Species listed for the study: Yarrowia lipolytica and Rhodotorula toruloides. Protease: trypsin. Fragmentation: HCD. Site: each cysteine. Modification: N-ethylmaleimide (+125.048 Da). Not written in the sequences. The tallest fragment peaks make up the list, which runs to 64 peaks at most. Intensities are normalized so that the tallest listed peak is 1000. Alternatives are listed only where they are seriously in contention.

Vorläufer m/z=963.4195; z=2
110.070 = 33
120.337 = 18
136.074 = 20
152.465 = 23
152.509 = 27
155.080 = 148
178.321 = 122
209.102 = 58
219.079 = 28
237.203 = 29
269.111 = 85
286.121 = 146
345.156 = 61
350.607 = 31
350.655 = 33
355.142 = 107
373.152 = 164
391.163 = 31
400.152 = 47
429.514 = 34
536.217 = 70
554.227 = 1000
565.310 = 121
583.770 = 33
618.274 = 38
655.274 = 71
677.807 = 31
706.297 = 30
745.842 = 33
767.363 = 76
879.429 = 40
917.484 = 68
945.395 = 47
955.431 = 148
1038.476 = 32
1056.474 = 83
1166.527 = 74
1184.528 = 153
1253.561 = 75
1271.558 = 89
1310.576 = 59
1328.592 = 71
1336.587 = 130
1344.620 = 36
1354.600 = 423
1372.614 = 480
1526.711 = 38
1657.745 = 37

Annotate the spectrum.
- y2 +SY, 269.11
- y3 +M, 400.15
- y5 +PG, 554.23
- y6 +T, 655.27
- b2 +HA, 209.10
- b6, 565.31
- b8 +SD, 767.36
- b10 +GM, 955.43
- b11 +T, 1056.47
- b12 +Q, 1184.53
- b13 +S, 1271.56
- b14 +T, 1372.61
- b16 +PG, 1526.71
- b17 +M, 1657.75
- y5-H2O, 536.22
- b11-H2O, 1038.48
- b12-H2O, 1166.53
- b12-H2O++, 583.77
- b13-H2O, 1253.56
- b14-H2O, 1354.60
- b14-H2O++, 677.81
- a14, 1344.62
- internal PG, 155.08
- internal MS, 219.08
- internal PGM, 286.12
- internal PGMS, 373.15
- H immonium, 110.07
- Y immonium, 136.07

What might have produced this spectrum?
HATVGVSDGMTQSTPGMSY
How sure: very high

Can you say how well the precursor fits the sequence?
The calculated m/z equals 963.4220; accordingly, the error equals -2.6 ppm.